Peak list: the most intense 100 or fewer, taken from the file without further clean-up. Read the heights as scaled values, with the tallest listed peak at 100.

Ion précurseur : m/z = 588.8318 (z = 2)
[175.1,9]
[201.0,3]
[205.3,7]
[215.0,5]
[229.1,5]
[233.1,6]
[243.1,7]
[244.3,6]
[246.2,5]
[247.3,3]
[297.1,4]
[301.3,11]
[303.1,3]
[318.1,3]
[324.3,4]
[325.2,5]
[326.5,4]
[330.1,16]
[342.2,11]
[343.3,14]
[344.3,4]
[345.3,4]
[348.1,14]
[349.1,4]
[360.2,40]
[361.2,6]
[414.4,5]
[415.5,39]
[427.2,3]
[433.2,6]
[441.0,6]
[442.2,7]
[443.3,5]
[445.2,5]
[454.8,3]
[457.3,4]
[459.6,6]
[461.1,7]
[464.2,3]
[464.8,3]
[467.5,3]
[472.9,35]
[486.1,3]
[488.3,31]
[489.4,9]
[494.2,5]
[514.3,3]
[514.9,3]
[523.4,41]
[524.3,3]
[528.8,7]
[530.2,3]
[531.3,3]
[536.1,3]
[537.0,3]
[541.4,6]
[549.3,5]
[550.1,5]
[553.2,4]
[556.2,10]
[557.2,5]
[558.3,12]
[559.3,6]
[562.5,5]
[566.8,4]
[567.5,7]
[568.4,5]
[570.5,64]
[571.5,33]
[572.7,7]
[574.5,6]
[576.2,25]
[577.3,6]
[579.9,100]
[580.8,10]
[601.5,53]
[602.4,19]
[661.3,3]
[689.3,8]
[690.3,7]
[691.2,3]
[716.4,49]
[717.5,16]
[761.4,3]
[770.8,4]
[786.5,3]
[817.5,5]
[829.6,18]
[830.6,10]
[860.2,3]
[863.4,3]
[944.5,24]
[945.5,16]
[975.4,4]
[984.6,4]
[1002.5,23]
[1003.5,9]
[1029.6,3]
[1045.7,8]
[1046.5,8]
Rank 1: MTDLDLKGKR
How sure: confident
Formula: C49H89N15O16S; Explained intensity: 65%; Order not shown by the fragments: G8-K9
Peak assignments: 175.1 [y_1]; 215.0 [b_2-H2O]; 233.1 [b_2]; 301.3 [y_5²⁺]; 330.1 [b_3-H2O]; 342.2 [y_3-H2O]; 343.3 [y_3-NH3]; 348.1 [b_3]; 360.2 [y_3]; 361.2 [y_3 iso1]; 415.5 [y_7²⁺]; 433.2 [a_4]; 461.1 [b_4]; 472.9 [y_8²⁺]; 488.3 [y_4]; 489.4 [y_4 iso1]; 523.4 [y_9²⁺]; 558.3 [b_5-H2O]; 559.3 [b_5-H2O iso1]; 576.2 [b_5]; 577.3 [b_5 iso1]; 579.9 [precursor-H2O²⁺]; 601.5 [y_5]; 602.4 [y_5 iso1]; 689.3 [b_6]; 716.4 [y_6]; 717.5 [y_6 iso1]; 817.5 [b_7]; 829.6 [y_7]; 830.6 [y_7 iso1]; 944.5 [y_8]; 945.5 [y_8 iso1]; 1002.5 [b_9]; 1003.5 [b_9 iso1]; 1045.7 [y_9]

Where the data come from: The protease here was trypsin. Instrument used: Orbitrap Fusion. Fragmentation used: CID. The fragment scans are low resolution (about ±0.5 m/z).